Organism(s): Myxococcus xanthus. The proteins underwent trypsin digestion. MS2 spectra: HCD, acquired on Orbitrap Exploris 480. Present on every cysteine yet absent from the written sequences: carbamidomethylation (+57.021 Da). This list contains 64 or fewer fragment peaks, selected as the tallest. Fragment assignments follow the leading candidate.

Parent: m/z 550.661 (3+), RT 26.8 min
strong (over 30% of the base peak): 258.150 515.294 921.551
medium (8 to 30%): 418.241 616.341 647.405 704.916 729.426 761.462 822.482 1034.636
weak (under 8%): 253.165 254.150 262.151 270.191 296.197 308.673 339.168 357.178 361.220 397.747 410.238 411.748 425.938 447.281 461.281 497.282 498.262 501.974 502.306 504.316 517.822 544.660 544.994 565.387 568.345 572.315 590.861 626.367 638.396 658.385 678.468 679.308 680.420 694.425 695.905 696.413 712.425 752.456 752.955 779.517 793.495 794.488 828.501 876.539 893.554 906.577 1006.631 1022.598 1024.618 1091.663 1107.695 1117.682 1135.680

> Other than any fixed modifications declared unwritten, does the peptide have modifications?
No modification to report.

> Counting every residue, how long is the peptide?
Residues: 16.

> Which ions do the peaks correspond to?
[(262.15, "y2 +SR"), (361.22, "y3 +V"), (418.24, "y4 +G"), (515.29, "y5 +P"), (258.15, "y5^2"), (616.34, "y6 +T"), (308.67, "y6^2"), (729.43, "y7 +L"), (828.50, "y8 +V"), (1024.62, "y10 +PV"), (590.86, "y11^2 +R"), (647.41, "y12^2 +L"), (704.92, "y13^2 +D"), (761.46, "y14^2 +L"), (357.18, "b4"), (626.37, "b6 +LR"), (822.48, "b8 +PV"), (411.75, "b8^2"), (921.55, "b9 +V"), (461.28, "b9^2"), (1034.64, "b10 +L"), (517.82, "b10^2"), (1135.68, "b11 +T"), (568.35, "b11^2"), (497.28, "y5-H2O"), (498.26, "y5-NH3"), (638.40, "y12-H2O^2"), (752.46, "y14-H2O^2"), (339.17, "b4-H2O"), (1117.68, "b11-H2O"), (794.49, "a8"), (893.55, "a9"), (1107.70, "a11"), (544.66, "precursor-H2O^3"), (254.15, "internal PGV"), (270.19, "internal LR"), (296.20, "internal PVV"), (544.99, "precursor-H2O^3+i"), (752.96, "y14-H2O^2+i")]

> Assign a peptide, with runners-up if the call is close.
GALDLRPVVLTPGVSR 0.99

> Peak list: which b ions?
b4, b6, b8, b9, b10 and b11.

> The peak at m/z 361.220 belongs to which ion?
m/z 361.220: y3, the last 3 residues (VSR), charge 1+.

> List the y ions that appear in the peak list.
y2, y3, y4, y5, y6, y7, y8, y10, y11, y12, y13 and y14.

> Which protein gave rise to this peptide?
Ribonuclease PH (rph, Q1DAT4), residues 7 to 22.